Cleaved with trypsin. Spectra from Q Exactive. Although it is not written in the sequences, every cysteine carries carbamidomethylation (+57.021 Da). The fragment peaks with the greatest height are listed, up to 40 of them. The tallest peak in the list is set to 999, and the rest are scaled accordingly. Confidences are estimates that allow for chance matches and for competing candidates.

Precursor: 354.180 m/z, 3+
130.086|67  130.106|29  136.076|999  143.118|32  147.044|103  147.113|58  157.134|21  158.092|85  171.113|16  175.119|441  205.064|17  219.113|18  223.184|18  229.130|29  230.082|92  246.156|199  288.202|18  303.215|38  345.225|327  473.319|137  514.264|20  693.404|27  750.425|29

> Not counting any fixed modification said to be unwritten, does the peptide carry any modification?
Yes. Modification entry: oxidation on M2.

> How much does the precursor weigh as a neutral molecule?
The calculation (m/z − 1.00728) × 3 returns 1059.518 Da.

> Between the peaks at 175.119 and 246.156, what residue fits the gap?
The difference is 71.037, which corresponds to alanine (A), residue mass 71.037.

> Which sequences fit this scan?
YM(ox)GGYKVAR - near certain

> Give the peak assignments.
y1 +R (175.119); y2 +A (246.156); y3 +V (345.225); y4 +K (473.319); y6 +GY (693.404); y7 +G (750.425); y1-NH3 (158.092); y2-NH3 (229.130); VA-CO internal (143.118); VA internal (171.113); M(ox)G internal (205.064); imm. Y (136.076)

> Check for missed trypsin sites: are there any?
1 found, after K6.

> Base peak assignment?
m/z 136.076 = imm. Y; the immonium ion of tyrosine.

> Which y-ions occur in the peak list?
y1, y2, y3, y4, y6 and y7.

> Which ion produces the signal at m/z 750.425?
Ion: y7. m/z: 750.425. Corresponds to the last 7 residues (GGYKVAR), charge 1+.